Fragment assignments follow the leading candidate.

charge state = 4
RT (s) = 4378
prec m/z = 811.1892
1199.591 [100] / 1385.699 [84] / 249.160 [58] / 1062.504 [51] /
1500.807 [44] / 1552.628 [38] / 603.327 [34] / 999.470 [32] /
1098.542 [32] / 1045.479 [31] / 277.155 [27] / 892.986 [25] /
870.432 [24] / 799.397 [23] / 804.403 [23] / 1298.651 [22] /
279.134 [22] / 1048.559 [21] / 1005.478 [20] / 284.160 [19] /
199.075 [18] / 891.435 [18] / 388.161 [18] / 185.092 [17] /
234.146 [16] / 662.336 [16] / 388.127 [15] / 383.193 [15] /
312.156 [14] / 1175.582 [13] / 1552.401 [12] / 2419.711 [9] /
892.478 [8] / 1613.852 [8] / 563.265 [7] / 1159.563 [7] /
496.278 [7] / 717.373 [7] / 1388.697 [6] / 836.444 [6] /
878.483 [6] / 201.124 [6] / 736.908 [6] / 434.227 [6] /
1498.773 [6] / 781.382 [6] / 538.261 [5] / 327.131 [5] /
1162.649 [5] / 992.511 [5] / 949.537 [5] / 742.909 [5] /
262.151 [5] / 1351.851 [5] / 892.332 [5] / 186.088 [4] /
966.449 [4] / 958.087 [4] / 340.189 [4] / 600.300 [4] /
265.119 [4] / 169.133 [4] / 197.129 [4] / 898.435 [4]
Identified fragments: 185.092 b2; 262.151 y2; 284.160 b3; 312.156 int PVD; 340.189 int PIE; 383.193 int PVDA; 496.278 int PVDAI; 603.327 y5; 717.373 y6; 742.909 b14++; 804.403 y7; 891.435 y8; 892.478 b17++; 1005.478 y9; 1045.479 y10-NH3; 1062.504 y10; 1175.582 y11
Assignment: SPVPIEGTEHKIPVDAIIVALGNSSNPLMSR (probable)
Modifications: none
Formula: C142H237N39O45S
Calculated mass: 3240.7176 Da
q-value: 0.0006
Order not fixed by the main ion series: S1-P2, P4-V14, D15-I17, I18-A20, P27-M29, S30-R31
Looks chimeric with: LYENTQANLSVTVEAHVEAESK (3+, m/z 811.40): 234.146 y2; 277.155 b2; 434.227 y4; 563.265 y5; 662.336 y6; 799.397 y7; 870.432 y8; 999.470 y9; 1098.542 y10; 1199.591 y11; 1298.651 y12; 1385.699 y13; 1498.773 y14

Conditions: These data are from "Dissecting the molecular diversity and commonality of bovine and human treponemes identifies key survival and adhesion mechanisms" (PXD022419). The sample: organism: Treponema phagedenis; material: cell pellet. Protease: trypsin. Instrument for these spectra: Q Exactive.